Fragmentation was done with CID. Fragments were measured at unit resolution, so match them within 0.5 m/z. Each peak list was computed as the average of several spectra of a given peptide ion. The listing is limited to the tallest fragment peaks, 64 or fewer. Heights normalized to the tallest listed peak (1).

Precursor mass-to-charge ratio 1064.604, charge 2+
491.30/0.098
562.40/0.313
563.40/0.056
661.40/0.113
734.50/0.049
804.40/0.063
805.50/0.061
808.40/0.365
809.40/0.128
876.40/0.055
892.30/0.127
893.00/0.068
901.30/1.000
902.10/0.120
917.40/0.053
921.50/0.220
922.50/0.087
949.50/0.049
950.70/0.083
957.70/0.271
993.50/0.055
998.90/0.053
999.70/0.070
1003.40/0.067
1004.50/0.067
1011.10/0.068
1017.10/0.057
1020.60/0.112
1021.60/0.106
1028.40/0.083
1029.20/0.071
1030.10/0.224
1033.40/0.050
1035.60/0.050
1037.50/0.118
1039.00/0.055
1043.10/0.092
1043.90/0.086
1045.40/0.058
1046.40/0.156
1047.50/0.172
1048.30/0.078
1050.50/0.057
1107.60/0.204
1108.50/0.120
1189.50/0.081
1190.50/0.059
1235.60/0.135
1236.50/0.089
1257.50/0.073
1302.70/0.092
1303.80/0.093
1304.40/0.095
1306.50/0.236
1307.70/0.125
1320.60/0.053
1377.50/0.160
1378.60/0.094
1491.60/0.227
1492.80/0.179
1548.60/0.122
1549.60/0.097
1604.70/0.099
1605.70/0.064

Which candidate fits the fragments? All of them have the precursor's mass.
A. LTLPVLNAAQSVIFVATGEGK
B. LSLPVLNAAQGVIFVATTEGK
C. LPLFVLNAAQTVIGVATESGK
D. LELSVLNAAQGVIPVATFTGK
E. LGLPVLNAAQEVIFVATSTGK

The answer is A.

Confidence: very strong, 99%
Fragment ions: y5 at 491.30, y6 at 562.40, y6 13C at 563.40, y7 at 661.40, b7-NH3 at 734.50, b8-H2O at 804.40, y8 at 808.40, y8 13C at 809.40, b9-NH3 at 876.40, y18(2+) at 901.30, y9 at 921.50, y9 13C at 922.50, y19(2+) at 957.70, a10 at 993.50, b10-NH3 at 1004.50, y10 at 1020.60, y11 at 1107.60, y12 at 1235.60, y12 13C at 1236.50, b13-H2O at 1302.70, b13-NH3 at 1303.80, y13 at 1306.50, y13 13C at 1307.70, b13 at 1320.60, y14 at 1377.50, y14 13C at 1378.60, y15 at 1491.60, y16 at 1604.70, y16 13C at 1605.70